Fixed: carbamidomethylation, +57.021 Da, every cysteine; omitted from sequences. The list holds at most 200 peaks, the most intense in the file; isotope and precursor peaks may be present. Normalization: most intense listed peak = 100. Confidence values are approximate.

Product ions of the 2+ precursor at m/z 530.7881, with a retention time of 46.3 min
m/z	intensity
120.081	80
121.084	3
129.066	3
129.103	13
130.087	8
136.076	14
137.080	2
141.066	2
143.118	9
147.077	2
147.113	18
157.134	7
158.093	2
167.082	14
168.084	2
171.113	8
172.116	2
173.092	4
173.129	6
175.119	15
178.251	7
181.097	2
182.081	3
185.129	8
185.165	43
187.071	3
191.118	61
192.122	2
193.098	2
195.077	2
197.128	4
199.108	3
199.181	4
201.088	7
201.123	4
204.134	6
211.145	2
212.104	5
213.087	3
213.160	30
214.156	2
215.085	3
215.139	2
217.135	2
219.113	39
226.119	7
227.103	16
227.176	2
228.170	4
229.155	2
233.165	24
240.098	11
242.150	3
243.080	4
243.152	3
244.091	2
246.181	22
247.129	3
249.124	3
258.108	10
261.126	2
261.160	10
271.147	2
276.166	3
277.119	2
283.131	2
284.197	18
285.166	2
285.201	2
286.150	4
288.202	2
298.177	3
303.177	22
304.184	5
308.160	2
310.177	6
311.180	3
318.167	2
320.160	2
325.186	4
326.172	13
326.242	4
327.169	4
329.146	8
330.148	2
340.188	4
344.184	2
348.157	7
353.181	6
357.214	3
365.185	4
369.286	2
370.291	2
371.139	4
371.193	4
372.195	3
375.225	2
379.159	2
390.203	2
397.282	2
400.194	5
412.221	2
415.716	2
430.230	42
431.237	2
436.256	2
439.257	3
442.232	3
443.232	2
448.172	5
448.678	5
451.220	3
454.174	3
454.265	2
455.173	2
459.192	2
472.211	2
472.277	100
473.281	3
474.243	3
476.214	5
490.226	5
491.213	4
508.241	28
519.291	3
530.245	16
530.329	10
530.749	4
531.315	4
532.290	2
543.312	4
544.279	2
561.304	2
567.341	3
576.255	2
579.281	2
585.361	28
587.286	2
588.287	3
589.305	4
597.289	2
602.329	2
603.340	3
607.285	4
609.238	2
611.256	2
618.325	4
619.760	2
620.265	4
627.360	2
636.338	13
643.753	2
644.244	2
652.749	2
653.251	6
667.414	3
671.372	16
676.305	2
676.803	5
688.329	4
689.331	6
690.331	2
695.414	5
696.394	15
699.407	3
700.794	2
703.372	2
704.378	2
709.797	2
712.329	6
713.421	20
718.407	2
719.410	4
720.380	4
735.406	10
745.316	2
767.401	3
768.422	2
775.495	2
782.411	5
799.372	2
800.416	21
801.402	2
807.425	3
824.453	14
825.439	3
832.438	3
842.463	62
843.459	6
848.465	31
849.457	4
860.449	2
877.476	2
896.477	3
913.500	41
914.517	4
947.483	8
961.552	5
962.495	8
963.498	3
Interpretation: IFEGAIPEGK
Reliability: 0.99
Could also be: none
Modified residues: none | Chemical formula: C49H77N11O15 | Calculated monoisotopic mass: 1059.5601 Da | Matched intensity: 20% | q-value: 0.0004 | Observed mass: 1059.562 Da | Order not shown by the fragments: G4-A5, P7-E8
Fragment annotation:
Imm-F: 120.08
Imm-F iso1: 121.08
y1-18: 129.10
y1-17: 130.09
y1: 147.11
y2: 204.13
a2: 233.17
int(EGA-18): 240.10
int(GAI): 242.15
b2-18: 243.15
int(EGA): 258.11
b2: 261.16
int(IPE): 340.19
int(EGAI): 371.19
b3: 390.20
y4-18: 412.22
y4: 430.23
y4 iso1: 431.24
y9(2+): 474.24
y5: 543.31
y7: 671.37
y8-18: 782.41
y8: 800.42
y9: 947.48

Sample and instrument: Sampled organism(s): Moorella thermoacetica ATCC 39073. Experimental condition: strain: ATCC 39073. The peptides come from proteins digested with trypsin. Instrument: Orbitrap Fusion Lumos; fragmentation: HCD.